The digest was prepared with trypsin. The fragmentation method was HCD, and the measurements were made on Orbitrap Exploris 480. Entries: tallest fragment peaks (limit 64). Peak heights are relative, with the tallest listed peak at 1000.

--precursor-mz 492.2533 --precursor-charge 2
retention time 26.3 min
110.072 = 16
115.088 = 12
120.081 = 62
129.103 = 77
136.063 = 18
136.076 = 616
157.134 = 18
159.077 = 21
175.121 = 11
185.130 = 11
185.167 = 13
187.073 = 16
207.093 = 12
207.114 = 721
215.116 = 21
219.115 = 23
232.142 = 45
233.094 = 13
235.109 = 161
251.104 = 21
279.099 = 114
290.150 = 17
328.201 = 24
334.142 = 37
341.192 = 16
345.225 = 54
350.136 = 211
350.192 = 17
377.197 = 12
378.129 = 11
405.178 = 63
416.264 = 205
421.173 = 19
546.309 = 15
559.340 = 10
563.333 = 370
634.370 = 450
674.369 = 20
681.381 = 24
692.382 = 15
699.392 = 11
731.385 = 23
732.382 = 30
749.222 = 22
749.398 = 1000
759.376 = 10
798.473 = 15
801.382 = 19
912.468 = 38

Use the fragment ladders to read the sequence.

The precursor ion (m/z 492.2533, charge 2+) has a neutral mass of 982.492 Da.

y series, read from the C-terminus, starting from water plus a proton (19.018):
y2 232.142: +213.124 = tentatively G + R, or N + V, order unknown
y3 345.225: +113.083 = L/I
y4 416.264: +71.039 = A
y5 563.333: +147.069 = F
y6 634.370: +71.037 = A
y7 749.398: +115.028 = D
y8 912.468: +163.070 = Y
Delta mass, final y ion to intact peptide (MH+): 71.03 = A

b series from the N-terminal end, starting value H+ (1.007):
b2 235.109: +234.102 = tentatively A + Y, or F + S, or H + P, order unknown
b3 350.136: +115.027 = D
b4 421.173: +71.037 = A

Sequence with mass gaps: AYDAFAL[213.124]. Each L may be isoleucine.

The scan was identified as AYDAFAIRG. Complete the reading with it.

Gap 213.124 -> RG (213.123)
Total: 982.487 Da calculated, 982.492 Da from the precursor.

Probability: 99%
Fragment assignments: 749.40 (y7); 207.11 (a2); 136.08 (imm(Y)); 634.37 (y6); 563.33 (y5); 350.14 (b3); 416.26 (y4); 235.11 (b2); 279.10 (internal-YD); 405.18 (internal-DAFA); 120.08 (imm(F)); 345.23 (y3); 232.14 (y2); 912.47 (y8); 334.14 (internal-DAF); 328.20 (y3-NH3); 731.39 (y7-H2O); 219.12 (internal-AF); 215.12 (y2-NH3); 251.10 (internal-YD-CO); 159.08 (internal-DA-CO); 421.17 (b4); 157.13 (internal-AI-CO); 290.15 (internal-AFA); 187.07 (internal-DA); 546.31 (y5-NH3); 185.13 (internal-AI)